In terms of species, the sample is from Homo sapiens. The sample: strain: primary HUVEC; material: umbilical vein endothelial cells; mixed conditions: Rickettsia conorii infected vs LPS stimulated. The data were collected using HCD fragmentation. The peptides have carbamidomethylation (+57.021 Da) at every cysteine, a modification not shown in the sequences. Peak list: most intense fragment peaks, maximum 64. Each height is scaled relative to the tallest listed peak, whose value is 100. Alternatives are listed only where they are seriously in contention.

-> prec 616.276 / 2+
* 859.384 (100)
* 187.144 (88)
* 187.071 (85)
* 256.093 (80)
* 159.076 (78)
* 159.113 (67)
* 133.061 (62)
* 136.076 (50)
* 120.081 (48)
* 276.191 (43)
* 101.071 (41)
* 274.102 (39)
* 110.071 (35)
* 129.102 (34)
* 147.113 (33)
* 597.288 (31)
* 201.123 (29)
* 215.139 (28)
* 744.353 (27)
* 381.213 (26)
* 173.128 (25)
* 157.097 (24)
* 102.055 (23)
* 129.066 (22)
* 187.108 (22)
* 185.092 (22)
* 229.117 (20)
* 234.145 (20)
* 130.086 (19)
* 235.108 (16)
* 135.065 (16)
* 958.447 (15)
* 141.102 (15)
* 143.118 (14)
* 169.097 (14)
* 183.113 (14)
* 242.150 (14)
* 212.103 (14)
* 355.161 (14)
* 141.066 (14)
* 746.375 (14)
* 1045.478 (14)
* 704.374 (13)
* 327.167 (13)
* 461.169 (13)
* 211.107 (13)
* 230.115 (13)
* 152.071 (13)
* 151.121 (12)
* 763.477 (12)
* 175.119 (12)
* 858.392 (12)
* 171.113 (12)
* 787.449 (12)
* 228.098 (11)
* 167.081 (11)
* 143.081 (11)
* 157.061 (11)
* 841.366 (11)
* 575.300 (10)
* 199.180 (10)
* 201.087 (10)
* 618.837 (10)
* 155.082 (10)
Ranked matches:
1) DASVN[Deamidated]FSEFSK	99%
Modifications: deamidation on N5
Calculated mass: 1230.5404 Da
Matched intensity: 42%
Organism: Homo sapiens
Observed mass: 1230.537 Da
Order not shown by the fragments: D1-A2, S7-E8
What each peak is:
y1+ +K	147.113
y2+ +S	234.145
y3+ +F	381.213
y5+ +SE	597.288
y6+ +F	744.353
y7+ +N[Deamidated]	859.384
y8+ +V	958.447
y9+ +S	1045.478
b2+ +DA	187.071
b3+ +S	274.102
y1-H2O+	129.102
y1-NH3+	130.086
y7-H2O+	841.366
b3-H2O+	256.093
b4-H2O+	355.161
a2+	159.076
E immonium	102.055
F immonium	120.081